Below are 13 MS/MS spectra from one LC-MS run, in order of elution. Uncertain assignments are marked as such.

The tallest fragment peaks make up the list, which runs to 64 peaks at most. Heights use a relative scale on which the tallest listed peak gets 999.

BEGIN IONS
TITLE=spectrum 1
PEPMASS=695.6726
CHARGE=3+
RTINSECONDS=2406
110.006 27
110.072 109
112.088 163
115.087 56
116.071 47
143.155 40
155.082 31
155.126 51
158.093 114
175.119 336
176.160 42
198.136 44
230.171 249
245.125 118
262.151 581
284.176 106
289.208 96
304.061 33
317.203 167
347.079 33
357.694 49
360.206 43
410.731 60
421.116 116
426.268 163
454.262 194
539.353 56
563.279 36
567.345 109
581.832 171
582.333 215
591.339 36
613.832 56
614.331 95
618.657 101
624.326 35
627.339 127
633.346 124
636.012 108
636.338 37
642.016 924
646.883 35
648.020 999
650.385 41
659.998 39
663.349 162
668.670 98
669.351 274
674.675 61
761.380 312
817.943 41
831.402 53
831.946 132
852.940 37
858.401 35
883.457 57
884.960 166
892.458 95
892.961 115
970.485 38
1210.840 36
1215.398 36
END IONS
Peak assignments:
y1 +R: 175.119
y2 +S: 262.151
y5 +ATE: 563.279
y7 +PT: 761.380
b1 +(tmt)-S: 317.203
b2 +H: 454.262
b3 +L: 567.345
b3 2+: 284.176
b4 2+ +M(ox): 357.694
y1-NH3: 158.093
y2-NH3: 245.125
b4-CH4SO: 650.385
b9-H3PO4 2+: 613.832
a1: 289.208
a2: 426.268
a3: 539.353
H immonium: 110.072
R-NH3 immonium: 112.088
tag ion: 230.171
Ranking: {"(tmt)-SHLM(ox)STVRS(ph)PTATESR": 0.85, "(tmt)-SHLM(ox)S(ph)TVRSPTATESR": 0.10, "(tmt)-SHLM(ox)ST(ph)VRSPTATESR": 0.05}

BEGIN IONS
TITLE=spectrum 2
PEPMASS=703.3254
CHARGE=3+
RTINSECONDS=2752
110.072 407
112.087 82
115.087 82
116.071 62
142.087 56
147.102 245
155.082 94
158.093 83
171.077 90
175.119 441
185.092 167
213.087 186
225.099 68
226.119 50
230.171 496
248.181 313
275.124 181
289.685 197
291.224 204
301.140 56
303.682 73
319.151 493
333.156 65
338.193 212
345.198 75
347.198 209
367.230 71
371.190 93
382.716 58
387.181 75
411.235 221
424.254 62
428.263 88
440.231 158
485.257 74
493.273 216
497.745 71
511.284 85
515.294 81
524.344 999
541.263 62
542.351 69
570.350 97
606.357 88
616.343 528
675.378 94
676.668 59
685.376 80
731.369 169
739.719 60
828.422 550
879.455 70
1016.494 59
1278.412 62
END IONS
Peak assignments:
y1 +R: 175.119
y4 +PGV: 428.263
y5 +S: 515.294
y6 +T: 616.343
y7 +D: 731.369
y8 +P: 828.422
y10 +ST: 1016.494
b1 +(tmt)-H: 367.230
b2 +G: 424.254
b3 +S: 511.284
y1-NH3: 158.093
y4-NH3: 411.235
b3-H2O: 493.273
b4-H2O: 606.357
b4-H2O 2+: 303.682
b5-H3PO4 2+: 347.198
b5-H2O 2+: 387.181
b6-H3PO4 2+: 382.716
b7-H3PO4: 879.455
b7-H3PO4 2+: 440.231
b8-H3PO4 2+: 497.745
b9-H3PO4 2+: 541.263
PG internal: 155.082
SP internal: 185.092
PD internal: 213.087
H immonium: 110.072
R-NH3 immonium: 112.087
tag ion: 230.171
Ranking: {"(tmt)-HGSLS(ph)ADDSTPDTSPGVR": 0.50, "(tmt)-HGS(ph)LSADDSTPDTSPGVR": 0.50}

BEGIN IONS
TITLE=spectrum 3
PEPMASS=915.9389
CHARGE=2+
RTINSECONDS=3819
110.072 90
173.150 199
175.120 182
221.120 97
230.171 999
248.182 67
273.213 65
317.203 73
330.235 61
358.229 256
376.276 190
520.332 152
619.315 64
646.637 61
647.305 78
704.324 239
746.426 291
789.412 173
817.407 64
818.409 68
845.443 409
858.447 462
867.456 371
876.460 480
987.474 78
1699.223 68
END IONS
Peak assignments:
y1 +K(tmt): 376.276
y3 +GS: 520.332
y5 +PE: 746.426
b1 +(tmt)-Q: 358.229
b3 +C(cam)E: 647.305
b4 +G: 704.324
b5 +I: 817.407
b7-H3PO4: 987.474
a1: 330.235
a5: 789.412
tag ion: 230.171
Ranking: {"(tmt)-QC(cam)EGITS(ph)PEGSK(tmt)": 0.80, "(tmt)-QC(cam)EGIT(ph)SPEGSK(tmt)": 0.20}

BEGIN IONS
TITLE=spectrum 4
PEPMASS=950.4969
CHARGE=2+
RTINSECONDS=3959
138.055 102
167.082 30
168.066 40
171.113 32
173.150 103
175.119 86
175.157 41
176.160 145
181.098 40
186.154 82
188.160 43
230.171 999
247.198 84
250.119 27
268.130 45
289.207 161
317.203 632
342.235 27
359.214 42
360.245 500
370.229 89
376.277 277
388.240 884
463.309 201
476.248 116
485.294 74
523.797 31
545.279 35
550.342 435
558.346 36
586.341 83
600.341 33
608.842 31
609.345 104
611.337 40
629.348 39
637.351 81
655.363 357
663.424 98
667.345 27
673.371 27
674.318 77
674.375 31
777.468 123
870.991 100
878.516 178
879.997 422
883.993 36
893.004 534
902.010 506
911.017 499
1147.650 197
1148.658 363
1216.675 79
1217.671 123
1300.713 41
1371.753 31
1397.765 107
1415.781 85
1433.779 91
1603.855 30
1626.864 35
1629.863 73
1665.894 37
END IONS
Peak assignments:
y1 +K(tmt): 376.277
y2 +S: 463.309
y3 +S: 550.342
y4 +I: 663.424
y5 +N: 777.468
y6 +T: 878.516
y9 +PTA: 1147.650
b1 +(tmt)-S: 317.203
b2 +A: 388.240
b3 +P: 485.294
b4 +T: 586.341
y10-H3PO4: 1216.675
y10-H3PO4 2+: 608.842
b2-H2O: 370.229
b5-H3PO4: 655.363
a1: 289.207
a2: 360.245
a4: 558.346
tag ion: 230.171
Ranking: {"(tmt)-SAPTS(ph)PTATNISSK(tmt)": 0.95}

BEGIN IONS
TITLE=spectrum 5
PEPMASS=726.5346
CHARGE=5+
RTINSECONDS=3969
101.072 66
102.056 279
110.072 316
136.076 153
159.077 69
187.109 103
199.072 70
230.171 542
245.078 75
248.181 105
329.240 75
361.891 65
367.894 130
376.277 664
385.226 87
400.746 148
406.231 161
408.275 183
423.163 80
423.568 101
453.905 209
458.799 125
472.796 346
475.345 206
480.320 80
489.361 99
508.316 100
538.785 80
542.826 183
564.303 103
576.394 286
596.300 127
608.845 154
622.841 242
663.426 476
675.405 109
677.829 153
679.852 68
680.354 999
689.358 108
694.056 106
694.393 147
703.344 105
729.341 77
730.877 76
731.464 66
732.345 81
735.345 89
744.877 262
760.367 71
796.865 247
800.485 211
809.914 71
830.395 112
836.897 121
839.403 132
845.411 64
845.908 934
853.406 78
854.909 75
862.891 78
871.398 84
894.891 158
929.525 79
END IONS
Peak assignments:
y1 +K(tmt): 376.277
y2 +V: 475.345
y3 +T: 576.394
y4 +S: 663.426
y5 +H: 800.485
y5 2+: 400.746
y6 +E: 929.525
y7 2+ +M(ox): 538.785
y8 2+ +D: 596.300
y9 2+ +Y: 677.829
y10 2+ +D: 735.345
y13 2+ +GTN: 871.398
b1 +(tmt)-V: 329.240
b3 2+ +EK(tmt): 408.275
b4 2+ +E: 472.796
b5 2+ +A: 508.316
b8 2+ +S(ph)C(cam)D: 729.341
b11 2+ +ESD: 894.891
y8-CH4SO 2+: 564.303
y10-CH4SO 2+: 703.344
y13-CH4SO 2+: 839.403
y13-NH3 2+: 862.891
b6-H3PO4 2+: 542.826
b7-H3PO4 2+: 622.841
b8-H3PO4 2+: 680.354
b9-H3PO4 2+: 744.877
b11-H3PO4 2+: 845.908
GT internal: 159.077
DE internal: 245.078
E immonium: 102.056
H immonium: 110.072
Y immonium: 136.076
tag ion: 230.171
Ranking: {"(tmt)-VEK(tmt)EAS(ph)C(cam)DESDVGTNDYDM(ox)EHSTVK(tmt)": 0.99}

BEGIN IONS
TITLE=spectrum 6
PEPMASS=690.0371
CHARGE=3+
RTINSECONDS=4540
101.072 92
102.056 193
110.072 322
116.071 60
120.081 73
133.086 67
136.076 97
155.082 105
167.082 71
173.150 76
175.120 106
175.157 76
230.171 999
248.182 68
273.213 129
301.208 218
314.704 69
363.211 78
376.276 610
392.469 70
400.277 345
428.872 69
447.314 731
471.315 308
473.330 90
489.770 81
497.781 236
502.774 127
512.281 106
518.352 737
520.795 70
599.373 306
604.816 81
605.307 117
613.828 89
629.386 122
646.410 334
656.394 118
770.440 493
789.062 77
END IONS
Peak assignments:
y1 +K(tmt): 376.276
y2 +A: 447.314
y3 +A: 518.352
y4 +Q: 646.410
b1 +(tmt)-A: 301.208
b2 +V: 400.277
b3 +A: 471.315
b4 +Q: 599.373
b5 +G: 656.394
b6 +N: 770.440
y4-NH3: 629.386
a1: 273.213
Q immonium: 101.072
tag ion: 230.171
Ranking: {"(tmt)-AVAQGNLS(ph)SADVQAAK(tmt)": 0.60, "(tmt)-AVAQGNLSS(ph)ADVQAAK(tmt)": 0.35}

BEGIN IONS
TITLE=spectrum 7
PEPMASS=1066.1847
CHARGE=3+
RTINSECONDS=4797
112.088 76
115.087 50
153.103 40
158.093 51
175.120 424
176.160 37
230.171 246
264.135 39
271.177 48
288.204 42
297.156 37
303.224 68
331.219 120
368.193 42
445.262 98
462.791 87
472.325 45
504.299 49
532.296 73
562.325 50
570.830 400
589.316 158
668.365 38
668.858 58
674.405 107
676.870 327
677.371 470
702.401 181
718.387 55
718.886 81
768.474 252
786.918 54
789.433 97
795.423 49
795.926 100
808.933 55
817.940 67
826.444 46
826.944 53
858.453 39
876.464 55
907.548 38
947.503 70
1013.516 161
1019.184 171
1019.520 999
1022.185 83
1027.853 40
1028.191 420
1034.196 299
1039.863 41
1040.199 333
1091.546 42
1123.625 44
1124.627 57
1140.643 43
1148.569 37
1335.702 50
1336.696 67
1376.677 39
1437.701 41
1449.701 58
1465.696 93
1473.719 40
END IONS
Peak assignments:
y1 +R: 175.120
y2 +L: 288.204
y4 +AL: 472.325
y7 +PAQ: 768.474
y8 2+ +R: 462.791
y10 +SE: 1140.643
y10 2+: 570.830
y12 2+ +PD: 676.870
b1 +(tmt)-T: 331.219
b2 +N: 445.262
b3 +S: 532.296
b4 +G: 589.316
b5 +I: 702.401
b6 +S: 789.433
b7 +S: 876.464
b8 +A: 947.503
b10 +SG: 1091.546
b11 +G: 1148.569
b14 +STE: 1465.696
y1-NH3: 158.093
y2-NH3: 271.177
y8-NH3: 907.548
y10-NH3: 1123.625
y12-NH3: 1335.702
y13-H3PO4 2+: 718.387
b7-H2O: 858.453
a1: 303.224
a3: 504.299
a5: 674.405
a14: 1437.701
PAQ internal: 297.156
PAQA internal: 368.193
R-NH3 immonium: 112.088
tag ion: 230.171
y12 2+ isotope: 677.371
y13-H3PO4 2+ isotope: 718.886
y10-NH3 isotope: 1124.627
y12-NH3 isotope: 1336.696
Ranking: {"(tmt)-TNSGISSASGGSTEPTT(ph)PDSERPAQALLR": 0.70, "(tmt)-TNSGISSASGGS(ph)TEPTTPDSERPAQALLR": 0.10, "(tmt)-TNSGISSASGGST(ph)EPTTPDSERPAQALLR": 0.05, "(tmt)-TNSGISSAS(ph)GGSTEPTTPDSERPAQALLR": 0.05}

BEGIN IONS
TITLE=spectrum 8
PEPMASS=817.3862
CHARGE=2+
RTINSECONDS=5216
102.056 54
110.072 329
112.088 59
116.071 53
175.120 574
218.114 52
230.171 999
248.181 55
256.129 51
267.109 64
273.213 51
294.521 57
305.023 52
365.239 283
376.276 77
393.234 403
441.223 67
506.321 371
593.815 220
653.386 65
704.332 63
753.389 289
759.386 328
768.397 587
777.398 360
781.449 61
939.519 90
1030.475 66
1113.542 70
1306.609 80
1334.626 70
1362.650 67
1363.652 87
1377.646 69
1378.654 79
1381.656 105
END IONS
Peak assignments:
y1 +R: 175.120
y3 +HE: 441.223
b1 +(tmt)-Y: 393.234
b2 +L: 506.321
b3 +F: 653.386
b4 +Q: 781.449
b6 +TG: 939.519
y9-H3PO4: 1030.475
a1: 365.239
prec-H3PO4 2+: 768.397
HE internal: 267.109
E immonium: 102.056
H immonium: 110.072
R-NH3 immonium: 112.088
tag ion: 230.171
Ranking: {"(tmt)-YLFQTGSS(ph)HER": 0.60, "(tmt)-YLFQTGS(ph)SHER": 0.35, "(tmt)-YLFQT(ph)GSSHER": 0.05}

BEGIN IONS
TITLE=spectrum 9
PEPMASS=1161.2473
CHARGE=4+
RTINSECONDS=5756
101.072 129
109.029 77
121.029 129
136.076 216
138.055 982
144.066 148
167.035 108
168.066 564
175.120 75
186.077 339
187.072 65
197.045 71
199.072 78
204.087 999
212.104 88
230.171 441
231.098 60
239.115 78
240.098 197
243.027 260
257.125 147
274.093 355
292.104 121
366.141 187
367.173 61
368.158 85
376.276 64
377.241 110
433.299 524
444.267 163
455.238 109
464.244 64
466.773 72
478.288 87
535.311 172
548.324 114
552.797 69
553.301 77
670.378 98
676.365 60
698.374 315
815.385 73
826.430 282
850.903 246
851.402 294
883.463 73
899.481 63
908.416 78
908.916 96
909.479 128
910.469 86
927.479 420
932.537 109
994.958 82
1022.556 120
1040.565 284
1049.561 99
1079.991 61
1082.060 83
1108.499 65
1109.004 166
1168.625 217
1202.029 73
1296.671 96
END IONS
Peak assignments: none
Ranking: none found

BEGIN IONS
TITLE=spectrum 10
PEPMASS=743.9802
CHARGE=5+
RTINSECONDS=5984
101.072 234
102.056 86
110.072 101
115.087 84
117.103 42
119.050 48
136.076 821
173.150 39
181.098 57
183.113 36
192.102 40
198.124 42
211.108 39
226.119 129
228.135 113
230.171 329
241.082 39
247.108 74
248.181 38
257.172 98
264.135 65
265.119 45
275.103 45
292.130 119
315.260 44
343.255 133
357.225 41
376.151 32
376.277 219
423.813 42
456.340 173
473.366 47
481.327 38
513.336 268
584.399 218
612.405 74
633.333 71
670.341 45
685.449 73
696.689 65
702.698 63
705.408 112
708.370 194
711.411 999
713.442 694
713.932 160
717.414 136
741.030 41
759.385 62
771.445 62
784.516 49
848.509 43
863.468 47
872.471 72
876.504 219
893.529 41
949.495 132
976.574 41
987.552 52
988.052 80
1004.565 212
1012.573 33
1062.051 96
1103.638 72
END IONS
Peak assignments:
y1 +K(tmt): 376.277
y2 +H: 513.336
y2 2+: 257.172
y3 +V: 612.405
y7: 1012.573
y9 2+ +GK(tmt): 713.932
y10 2+ +D: 771.445
y16 3+: 741.030
b1 +(tmt)-I: 343.255
b2 +L: 456.340
b3 +Q: 584.399
b4 +E: 713.442
b5 +Y: 876.504
b6 +Q: 1004.565
b7 +V: 1103.638
y12-H3PO4 2+: 863.468
y14-H3PO4 2+: 949.495
y16-H3PO4 2+: 1062.051
a1: 315.260
a4: 685.449
a5: 848.509
a6: 976.574
PQ-CO internal: 198.124
PQ internal: 226.119
QV internal: 228.135
YT-H2O internal: 247.108
YQ-CO internal: 264.135
YT internal: 265.119
YQ internal: 292.130
Q immonium: 101.072
E immonium: 102.056
H immonium: 110.072
Y immonium: 136.076
tag ion: 230.171
Ranking: {"(tmt)-ILQEYQVQYTPQGDS(ph)DDGK(tmt)GNQTVHK(tmt)": 0.60, "(tmt)-ILQEYQVQYTPQGDSDDGK(tmt)GNQT(ph)VHK(tmt)": 0.30}

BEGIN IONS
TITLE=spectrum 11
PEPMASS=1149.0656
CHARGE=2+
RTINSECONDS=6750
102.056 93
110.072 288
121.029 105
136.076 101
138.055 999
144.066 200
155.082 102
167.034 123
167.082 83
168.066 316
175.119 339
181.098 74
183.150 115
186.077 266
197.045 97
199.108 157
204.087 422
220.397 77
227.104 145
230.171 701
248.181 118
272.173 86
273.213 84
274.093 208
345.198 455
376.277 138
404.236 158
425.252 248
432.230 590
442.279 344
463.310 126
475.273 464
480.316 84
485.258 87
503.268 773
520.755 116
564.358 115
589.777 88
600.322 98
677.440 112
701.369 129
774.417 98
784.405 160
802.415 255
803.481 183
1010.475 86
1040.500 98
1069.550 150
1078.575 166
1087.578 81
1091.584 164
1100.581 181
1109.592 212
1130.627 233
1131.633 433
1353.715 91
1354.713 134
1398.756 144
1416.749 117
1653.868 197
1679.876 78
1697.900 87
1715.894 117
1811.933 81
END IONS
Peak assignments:
y1 +R: 175.119
y4 +PGL: 442.279
y7 +FLT: 803.481
y10 +PTE: 1130.627
b1 +(tmt)-D: 345.198
b2 +S: 432.230
b3 +A: 503.268
b4 +P: 600.322
b5 +T: 701.369
b6 +T: 802.415
y4-NH3: 425.252
b3-H2O: 485.258
b6-H2O: 784.405
a2: 404.236
a3: 475.273
a6: 774.417
E immonium: 102.056
tag ion: 230.171
Ranking: {"(tmt)-DSAPTTPTS(ph)PTEFLTPGLR": 0.85, "(tmt)-DSAPTTPT(ph)SPTEFLTPGLR": 0.15}

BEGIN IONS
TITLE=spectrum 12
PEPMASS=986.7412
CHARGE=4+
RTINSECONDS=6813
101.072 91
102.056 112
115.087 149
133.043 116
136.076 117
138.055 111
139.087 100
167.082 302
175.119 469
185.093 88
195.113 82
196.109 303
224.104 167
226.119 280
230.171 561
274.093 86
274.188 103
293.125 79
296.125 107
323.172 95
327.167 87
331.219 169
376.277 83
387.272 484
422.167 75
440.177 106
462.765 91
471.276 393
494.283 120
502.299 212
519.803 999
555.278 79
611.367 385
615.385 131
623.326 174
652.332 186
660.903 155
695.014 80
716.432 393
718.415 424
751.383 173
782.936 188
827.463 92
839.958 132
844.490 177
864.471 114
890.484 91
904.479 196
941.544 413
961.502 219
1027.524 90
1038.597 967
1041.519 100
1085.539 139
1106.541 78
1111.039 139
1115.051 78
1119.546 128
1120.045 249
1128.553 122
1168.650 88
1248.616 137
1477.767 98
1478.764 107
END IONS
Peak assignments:
y1 +R: 175.119
y2 +V: 274.188
y3 +L: 387.272
y4 +D: 502.299
y5 +L: 615.385
y6 +T: 716.432
y7 +Q: 844.490
y8 +P: 941.544
y8 2+: 471.276
y9 +P: 1038.597
y9 2+: 519.803
b1 +(tmt)-T: 331.219
b2 +Y: 494.283
b3 +E: 623.326
b4 +Q: 751.383
b5 +I: 864.471
b6 2+ +K(tmt): 611.367
b7 2+ +V: 660.903
b8 2+ +D: 718.415
b9 2+ +E: 782.936
b10 2+ +N: 839.958
b11 2+ +E: 904.479
b12 2+ +N: 961.502
b13 2+ +C(cam): 1041.519
b15 2+ +SS: 1128.553
y7-NH3: 827.463
y8-NH3 2+: 462.765
y14-H3PO4: 1477.767
b15-H2O 2+: 1119.546
b15-NH3 2+: 1120.045
PS-H2O internal: 167.082
PS internal: 185.093
PP internal: 195.113
PQ internal: 226.119
PPQ internal: 323.172
PQT internal: 327.167
PQTLD internal: 555.278
PPQTLD internal: 652.332
Q immonium: 101.072
E immonium: 102.056
C(cam) immonium: 133.043
Y immonium: 136.076
tag ion: 230.171
y14-H3PO4 isotope: 1478.764
Ranking: {"(tmt)-TYEQIK(tmt)VDENENC(cam)SSLGS(ph)PSEPPQTLDLVR": 0.65, "(tmt)-TYEQIK(tmt)VDENENC(cam)SSLGSPS(ph)EPPQTLDLVR": 0.15, "(tmt)-TYEQIK(tmt)VDENENC(cam)SS(ph)LGSPSEPPQTLDLVR": 0.10, "(tmt)-TYEQIK(tmt)VDENENC(cam)S(ph)SLGSPSEPPQTLDLVR": 0.05}

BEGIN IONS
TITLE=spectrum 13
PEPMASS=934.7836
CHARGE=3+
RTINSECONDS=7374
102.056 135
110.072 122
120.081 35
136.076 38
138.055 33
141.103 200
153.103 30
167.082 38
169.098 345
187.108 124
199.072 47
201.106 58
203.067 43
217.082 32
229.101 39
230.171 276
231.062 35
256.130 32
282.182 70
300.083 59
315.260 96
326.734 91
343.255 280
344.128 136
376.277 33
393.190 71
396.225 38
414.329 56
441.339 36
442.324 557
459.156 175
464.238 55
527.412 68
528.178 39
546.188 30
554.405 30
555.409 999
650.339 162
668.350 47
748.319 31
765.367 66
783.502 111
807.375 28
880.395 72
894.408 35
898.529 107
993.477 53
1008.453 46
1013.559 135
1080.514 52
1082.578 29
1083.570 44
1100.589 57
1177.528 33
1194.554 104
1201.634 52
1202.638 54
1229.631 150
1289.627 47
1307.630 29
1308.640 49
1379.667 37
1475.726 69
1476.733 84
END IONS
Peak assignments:
y2 +PA: 187.108
y6: 748.319
b1 +(tmt)-L: 343.255
b2 +V: 442.324
b3 +L: 555.409
b5 +PM: 783.502
b6 +D: 898.529
b7 +D: 1013.559
b8 +S: 1100.589
b9 +E: 1229.631
y2-H2O: 169.098
y3-H3PO4: 256.130
y4-H3PO4: 393.190
y6-H3PO4: 650.339
y7-H3PO4: 765.367
y8-H3PO4: 880.395
y9-H3PO4: 993.477
y10-H3PO4: 1080.514
y11-H3PO4: 1194.554
y12-H3PO4: 1307.630
y14-H3PO4: 1475.726
b8-H2O: 1082.578
a1: 315.260
a2: 414.329
a3: 527.412
a9: 1201.634
SE-H2O internal: 199.072
PM-CO internal: 201.106
DS internal: 203.067
SE internal: 217.082
PM internal: 229.101
DD internal: 231.062
PAL internal: 282.182
PMD internal: 344.128
PALN internal: 396.225
PMDD internal: 459.156
PMDDS internal: 546.188
E immonium: 102.056
H immonium: 110.072
tag ion: 230.171
a9 isotope: 1202.638
y14-H3PO4 isotope: 1476.733
Ranking: {"(tmt)-LVLPMDDSEPALNSLDDTRHS(ph)PA": 0.90, "(tmt)-LVLPMDDSEPALNSLDDT(ph)RHSPA": 0.05}

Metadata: The biological source of the sample is Mus musculus. Recorded for this sample: method: TMT labelled, phosphopeptide enrichment, LC-MS/MS. Proteolytic enzyme: trypsin. The data were collected using HCD fragmentation.